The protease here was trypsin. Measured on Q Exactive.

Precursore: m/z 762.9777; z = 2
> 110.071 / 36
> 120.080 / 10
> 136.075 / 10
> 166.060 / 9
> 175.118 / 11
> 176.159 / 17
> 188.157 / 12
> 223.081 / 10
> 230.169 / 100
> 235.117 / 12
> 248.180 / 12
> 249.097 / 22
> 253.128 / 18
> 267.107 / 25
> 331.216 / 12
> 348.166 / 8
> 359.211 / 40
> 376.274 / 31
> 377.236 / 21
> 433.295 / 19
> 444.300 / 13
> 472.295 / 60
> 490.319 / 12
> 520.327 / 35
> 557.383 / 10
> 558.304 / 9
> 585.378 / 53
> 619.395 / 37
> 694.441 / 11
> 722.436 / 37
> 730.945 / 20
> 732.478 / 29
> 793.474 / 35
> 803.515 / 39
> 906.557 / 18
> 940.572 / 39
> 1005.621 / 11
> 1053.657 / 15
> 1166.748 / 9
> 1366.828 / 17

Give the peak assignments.
  376.274 y1 +K[+229.1629]
  433.295 y2 +G
  520.327 y3 +S
  619.395 y4 +V
  732.478 y5 +I
  803.515 y6 +A
  940.572 y7 +H
  1053.657 y8 +I
  1166.748 y9 +I
  359.211 b1 +[+229.1629]-E
  472.295 b2 +I
  585.378 b3 +I
  722.436 b4 +H
  793.474 b5 +A
  906.557 b6 +I
  1005.621 b7 +V
  331.216 a1
  444.300 a2
  557.383 a3
  694.441 a4
  110.071 imm. H
  230.169 tag ion

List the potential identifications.
[+229.1629]-EIIHAIVSGK[+229.1629] - 99%

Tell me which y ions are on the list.
y1, y2, y3, y4, y5, y6, y7, y8 and y9.